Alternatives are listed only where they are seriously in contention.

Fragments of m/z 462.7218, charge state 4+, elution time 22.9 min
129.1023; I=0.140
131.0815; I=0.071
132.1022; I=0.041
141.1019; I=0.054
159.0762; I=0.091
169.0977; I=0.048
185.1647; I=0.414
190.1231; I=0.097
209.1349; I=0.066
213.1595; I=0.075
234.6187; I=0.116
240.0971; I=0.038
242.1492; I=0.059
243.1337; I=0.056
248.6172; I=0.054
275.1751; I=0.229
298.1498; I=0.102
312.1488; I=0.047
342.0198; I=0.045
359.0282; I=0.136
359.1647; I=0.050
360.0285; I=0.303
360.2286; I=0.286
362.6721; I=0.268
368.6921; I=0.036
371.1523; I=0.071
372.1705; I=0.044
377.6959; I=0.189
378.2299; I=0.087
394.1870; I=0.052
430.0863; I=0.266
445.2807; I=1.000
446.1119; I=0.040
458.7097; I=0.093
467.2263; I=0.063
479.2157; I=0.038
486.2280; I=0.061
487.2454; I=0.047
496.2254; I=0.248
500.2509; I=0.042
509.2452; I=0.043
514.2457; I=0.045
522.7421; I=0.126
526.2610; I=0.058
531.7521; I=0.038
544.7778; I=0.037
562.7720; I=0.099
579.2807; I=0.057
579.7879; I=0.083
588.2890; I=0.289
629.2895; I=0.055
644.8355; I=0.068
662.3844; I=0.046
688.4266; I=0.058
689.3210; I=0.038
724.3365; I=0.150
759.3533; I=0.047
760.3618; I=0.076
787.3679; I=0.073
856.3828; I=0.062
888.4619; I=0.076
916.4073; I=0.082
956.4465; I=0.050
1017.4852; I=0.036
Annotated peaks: {"y1 +L": 132.10, "y6^2": 377.70, "y8 +SD": 956.45, "y9^2 +A": 514.25, "y10^2 +P": 562.77, "b3 +SRD": 359.16, "b4 +H": 496.23, "b4^2": 248.62, "b6 +LD": 724.34, "b6^2": 362.67, "b8^3 +PA": 298.15, "y6-H2O^2": 368.69}
Suggested sequence: SRDHLDPASDVRDDHL (confidence 90%)
Explained intensity: 19%; Cleavages seen: 7 of 15; From protein: E3 ubiquitin-protein ligase TRIM58 (TRIM58, Q8NG06); Protein positions: 471-486

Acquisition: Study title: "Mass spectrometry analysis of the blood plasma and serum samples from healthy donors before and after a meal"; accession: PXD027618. Biological source: Homo sapiens. Sample details: material: blood serum; clinical group: healthy; extract: endogenous peptides (below 10 kDa ultrafiltrate, C18 desalted). There was no protease digestion in this experiment. Measurements were performed with Q Exactive HF as the instrument.